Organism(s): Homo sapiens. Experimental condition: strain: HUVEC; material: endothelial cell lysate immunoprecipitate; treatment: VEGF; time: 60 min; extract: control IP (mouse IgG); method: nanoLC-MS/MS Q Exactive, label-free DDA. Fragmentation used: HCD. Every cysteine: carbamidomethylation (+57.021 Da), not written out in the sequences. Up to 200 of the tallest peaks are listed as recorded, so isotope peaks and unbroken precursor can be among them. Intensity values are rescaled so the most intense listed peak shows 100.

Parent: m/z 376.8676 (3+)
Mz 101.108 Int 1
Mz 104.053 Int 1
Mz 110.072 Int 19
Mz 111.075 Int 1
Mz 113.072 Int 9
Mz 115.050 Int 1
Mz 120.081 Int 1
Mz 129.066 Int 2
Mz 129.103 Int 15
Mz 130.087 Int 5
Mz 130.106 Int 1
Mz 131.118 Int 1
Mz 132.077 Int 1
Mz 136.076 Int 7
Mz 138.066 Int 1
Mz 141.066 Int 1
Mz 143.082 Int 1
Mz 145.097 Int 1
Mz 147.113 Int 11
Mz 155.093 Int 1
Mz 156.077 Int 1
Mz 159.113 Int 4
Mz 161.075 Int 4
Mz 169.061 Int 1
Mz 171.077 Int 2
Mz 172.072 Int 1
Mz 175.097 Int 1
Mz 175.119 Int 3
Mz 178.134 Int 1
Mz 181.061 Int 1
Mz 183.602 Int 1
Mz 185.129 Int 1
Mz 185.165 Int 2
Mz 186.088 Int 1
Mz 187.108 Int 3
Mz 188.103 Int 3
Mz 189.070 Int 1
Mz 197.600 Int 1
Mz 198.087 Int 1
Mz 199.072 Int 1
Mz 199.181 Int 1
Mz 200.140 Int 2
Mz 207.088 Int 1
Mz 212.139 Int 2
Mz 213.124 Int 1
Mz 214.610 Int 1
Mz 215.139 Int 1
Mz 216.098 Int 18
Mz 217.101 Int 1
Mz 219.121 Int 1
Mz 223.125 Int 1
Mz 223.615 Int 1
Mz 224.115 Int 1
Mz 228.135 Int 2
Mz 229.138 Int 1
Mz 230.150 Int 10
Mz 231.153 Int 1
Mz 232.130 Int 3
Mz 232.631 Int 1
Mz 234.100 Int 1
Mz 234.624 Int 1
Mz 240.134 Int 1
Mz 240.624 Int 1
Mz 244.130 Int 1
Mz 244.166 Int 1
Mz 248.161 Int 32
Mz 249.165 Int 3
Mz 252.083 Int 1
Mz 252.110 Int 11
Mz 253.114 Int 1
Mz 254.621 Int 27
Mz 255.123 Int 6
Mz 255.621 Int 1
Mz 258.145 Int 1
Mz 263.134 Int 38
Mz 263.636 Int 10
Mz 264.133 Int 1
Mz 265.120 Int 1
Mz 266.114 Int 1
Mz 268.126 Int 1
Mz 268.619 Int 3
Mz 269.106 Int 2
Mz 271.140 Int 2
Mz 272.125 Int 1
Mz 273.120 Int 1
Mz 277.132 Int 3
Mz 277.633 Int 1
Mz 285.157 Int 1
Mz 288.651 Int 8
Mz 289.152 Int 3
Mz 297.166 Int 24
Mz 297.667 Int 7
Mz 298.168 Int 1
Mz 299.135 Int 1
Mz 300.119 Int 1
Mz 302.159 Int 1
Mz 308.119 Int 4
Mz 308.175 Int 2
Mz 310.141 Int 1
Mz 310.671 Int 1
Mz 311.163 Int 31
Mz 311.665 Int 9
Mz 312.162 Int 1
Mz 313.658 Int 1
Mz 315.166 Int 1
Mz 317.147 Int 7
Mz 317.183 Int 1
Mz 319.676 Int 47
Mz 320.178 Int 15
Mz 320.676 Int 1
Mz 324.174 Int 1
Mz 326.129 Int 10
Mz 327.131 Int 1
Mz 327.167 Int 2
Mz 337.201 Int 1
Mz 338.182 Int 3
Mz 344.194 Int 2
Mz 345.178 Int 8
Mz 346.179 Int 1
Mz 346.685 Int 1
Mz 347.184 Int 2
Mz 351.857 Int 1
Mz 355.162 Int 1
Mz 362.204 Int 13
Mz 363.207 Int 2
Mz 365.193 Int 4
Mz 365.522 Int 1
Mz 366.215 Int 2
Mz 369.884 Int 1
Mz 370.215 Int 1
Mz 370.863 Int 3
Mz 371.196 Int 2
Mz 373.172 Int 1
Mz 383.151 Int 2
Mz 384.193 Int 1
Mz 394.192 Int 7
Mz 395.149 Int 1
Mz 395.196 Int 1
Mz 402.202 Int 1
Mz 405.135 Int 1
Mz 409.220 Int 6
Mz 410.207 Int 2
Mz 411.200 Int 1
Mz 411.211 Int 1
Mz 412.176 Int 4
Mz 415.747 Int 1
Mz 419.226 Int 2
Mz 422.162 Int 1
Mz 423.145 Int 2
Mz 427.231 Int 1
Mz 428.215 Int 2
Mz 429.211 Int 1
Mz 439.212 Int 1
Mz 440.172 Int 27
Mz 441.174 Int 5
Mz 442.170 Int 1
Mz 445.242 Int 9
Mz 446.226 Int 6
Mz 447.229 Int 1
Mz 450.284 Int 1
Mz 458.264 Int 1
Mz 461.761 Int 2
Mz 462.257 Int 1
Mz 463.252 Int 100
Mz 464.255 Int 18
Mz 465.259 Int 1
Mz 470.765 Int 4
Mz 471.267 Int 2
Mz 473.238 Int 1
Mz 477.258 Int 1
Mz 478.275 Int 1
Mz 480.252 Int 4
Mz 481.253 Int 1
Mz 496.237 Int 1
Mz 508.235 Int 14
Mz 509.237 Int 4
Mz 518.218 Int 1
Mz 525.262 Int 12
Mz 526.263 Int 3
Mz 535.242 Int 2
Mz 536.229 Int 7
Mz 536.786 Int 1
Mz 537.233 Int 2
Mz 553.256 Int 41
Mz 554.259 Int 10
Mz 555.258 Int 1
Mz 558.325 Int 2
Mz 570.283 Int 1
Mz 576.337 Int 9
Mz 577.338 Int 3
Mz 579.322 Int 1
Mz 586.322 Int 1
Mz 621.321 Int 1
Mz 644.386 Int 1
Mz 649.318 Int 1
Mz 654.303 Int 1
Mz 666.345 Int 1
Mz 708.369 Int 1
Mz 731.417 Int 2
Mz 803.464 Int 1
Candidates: {"GMHNLITNTK": "99%"}
Modifications: none; Error: +4.6 ppm; Matched intensity: 56%; Cleavages seen: 8 of 9; Source protein: Tropomodulin-3 (TMOD3, Q9NYL9); Organism: Homo sapiens; Order taken from the database: G1-M2
Annotation:
| m/z | ion |
|---|---|
| 101.108 | imm K |
| 104.053 | imm M |
| 110.072 | imm H |
| 111.075 | imm H M+1 |
| 129.103 | y1-H2O |
| 130.087 | y1-NH3 |
| 130.106 | y1-H2O M+1 |
| 147.113 | y1 |
| 161.075 | a2 |
| 188.103 | internal-TN-CO |
| 189.070 | b2 |
| 198.087 | internal-TN-H2O |
| 200.140 | internal-NL-CO |
| 215.139 | internal-IT |
| 216.098 | internal-TN |
| 217.101 | internal-TN M+1 |
| 223.125 | y4-H2O²⁺ |
| 223.615 | y4-NH3²⁺ |
| 224.115 | internal-HN-CO |
| 228.135 | internal-NL |
| 230.150 | y2-H2O |
| 231.153 | y2-H2O M+1 |
| 232.130 | y4²⁺ |
| 232.631 | y4²⁺ M+1 |
| 248.161 | y2 |
| 249.165 | y2 M+1 |
| 252.110 | internal-HN |
| 253.114 | internal-HN M+1 |
| 268.126 | b5-H2O²⁺ |
| 268.619 | b5-NH3²⁺ |
| 269.106 | internal-MH |
| 277.132 | b5²⁺ |
| 277.633 | b5²⁺ M+1 |
| 299.135 | internal-TNT-H2O |
| 308.119 | b3-H2O |
| 317.147 | internal-TNT |
| 326.129 | b3 |
| 327.131 | b3 M+1 |
| 344.194 | y3-H2O |
| 345.178 | y3-NH3 |
| 346.179 | y3-NH3 M+1 |
| 362.204 | y3 |
| 363.207 | y3 M+1 |
| 365.193 | internal-HNL |
| 370.863 | precursor-H2O³⁺ |
| 371.196 | precursor-H2O³⁺ M+1 |
| 383.151 | internal-MHN |
| 412.176 | a4 |
| 422.162 | b4-H2O |
| 423.145 | b4-NH3 |
| 440.172 | b4 |
| 441.174 | b4 M+1 |
| 445.242 | y4-H2O |
| 446.226 | y4-NH3 |
| 447.229 | y4-NH3 M+1 |
| 461.761 | y8-H2O²⁺ |
| 463.252 | y4 |
| 464.255 | y4 M+1 |
| 465.259 | y4 M+2 |
| 470.765 | y8²⁺ |
| 471.267 | y8²⁺ M+1 |
| 478.275 | internal-HNLI |
| 496.237 | internal-MHNL |
| 525.262 | a5 |
| 526.263 | a5 M+1 |
| 535.242 | b5-H2O |
| 536.229 | b5-NH3 |
| 537.233 | b5-NH3 M+1 |
| 553.256 | b5 |
| 554.259 | b5 M+1 |
| 555.258 | b5 M+2 |
| 558.325 | y5-H2O |
| 576.337 | y5 |
| 577.338 | y5 M+1 |
| 649.318 | b6-NH3 |
| 666.345 | b6 |
| 803.464 | y7 |